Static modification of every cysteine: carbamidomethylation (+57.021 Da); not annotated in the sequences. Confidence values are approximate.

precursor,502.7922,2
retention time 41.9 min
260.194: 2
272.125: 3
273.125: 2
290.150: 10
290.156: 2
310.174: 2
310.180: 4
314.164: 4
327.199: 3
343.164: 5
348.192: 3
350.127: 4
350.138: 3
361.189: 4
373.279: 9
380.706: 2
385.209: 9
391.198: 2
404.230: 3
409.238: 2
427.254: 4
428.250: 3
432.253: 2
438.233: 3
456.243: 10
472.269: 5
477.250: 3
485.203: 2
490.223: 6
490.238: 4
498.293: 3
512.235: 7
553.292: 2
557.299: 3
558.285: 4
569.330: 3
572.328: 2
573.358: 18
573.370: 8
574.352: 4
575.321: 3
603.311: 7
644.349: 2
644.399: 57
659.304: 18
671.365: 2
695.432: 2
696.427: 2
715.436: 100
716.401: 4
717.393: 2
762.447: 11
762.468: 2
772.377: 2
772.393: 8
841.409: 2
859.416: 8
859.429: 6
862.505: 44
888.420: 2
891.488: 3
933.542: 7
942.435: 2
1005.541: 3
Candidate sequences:
- AAFAAAELLK - very high, 99%
Modified residues: none; Monoisotopic mass: 1003.5702 Da; Bond coverage: 7 of 9; Order not fixed by the main ion series: A6-E7, L9-K10
Ion assignments:
y2: 260.194
y3: 373.279
y5: 573.358
y6: 644.399
y7: 715.436
y8: 862.505
y9: 933.542
b3: 290.150
b4: 361.189
internal AAE: 272.125
internal AAAE: 343.164
internal AAEL: 385.209
internal AELL: 427.254

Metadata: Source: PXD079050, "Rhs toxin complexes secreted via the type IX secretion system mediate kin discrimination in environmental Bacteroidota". Sample species: Chryseobacterium nematophagum. Conditions of this sample: material: culture supernatant (secreted proteins); time: overnight culture; extract: TCA precipitation. The proteins were cleaved with trypsin. Instrument used: timsTOF HT.